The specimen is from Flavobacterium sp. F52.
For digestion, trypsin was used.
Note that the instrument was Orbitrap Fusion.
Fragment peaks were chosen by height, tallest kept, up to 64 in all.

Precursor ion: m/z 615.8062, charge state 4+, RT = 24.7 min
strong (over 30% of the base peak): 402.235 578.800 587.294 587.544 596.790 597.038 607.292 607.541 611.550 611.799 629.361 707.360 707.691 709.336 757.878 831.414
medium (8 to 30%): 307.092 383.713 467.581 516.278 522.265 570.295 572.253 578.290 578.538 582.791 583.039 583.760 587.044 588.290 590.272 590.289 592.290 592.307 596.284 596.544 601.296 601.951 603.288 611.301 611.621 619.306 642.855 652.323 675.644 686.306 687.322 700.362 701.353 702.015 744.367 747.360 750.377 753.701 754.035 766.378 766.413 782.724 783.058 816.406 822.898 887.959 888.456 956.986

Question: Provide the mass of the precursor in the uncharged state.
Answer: Multiplying (m/z − 1.00728) by 4 gives a neutral mass of 2459.196 Da.

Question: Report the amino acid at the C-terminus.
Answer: That is lysine (K).

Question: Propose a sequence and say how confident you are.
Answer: NPEHAHLFN[+0.9840]DKINYHINPTGK, probability 98%

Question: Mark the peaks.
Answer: 402.235 y_4, 516.278 y_5, 629.361 y_6, 766.413 y_7, 383.713 y_7^2, 522.265 y_9^2, 578.800 y_10^2, 642.855 y_11^2, 700.362 y_12^2, 757.878 y_13^2, 831.414 y_14^2, 887.959 y_15^2, 592.307 y_15^3, 707.360 y_18^3, 750.377 y_19^3, 782.724 y_20^3, 587.294 y_20^4, 686.306 b_6, 709.336 b_12^2, 766.378 b_13^2, 570.295 y_10-17^2, 822.898 y_14-17^2, 611.550 p-17^4, 572.253 internal-PEHAH, 587.544 y_20^4+i, 611.799 p-17^4+i, 707.691 y_18^3+i, 783.058 y_20^3+i, 888.456 y_15^2+i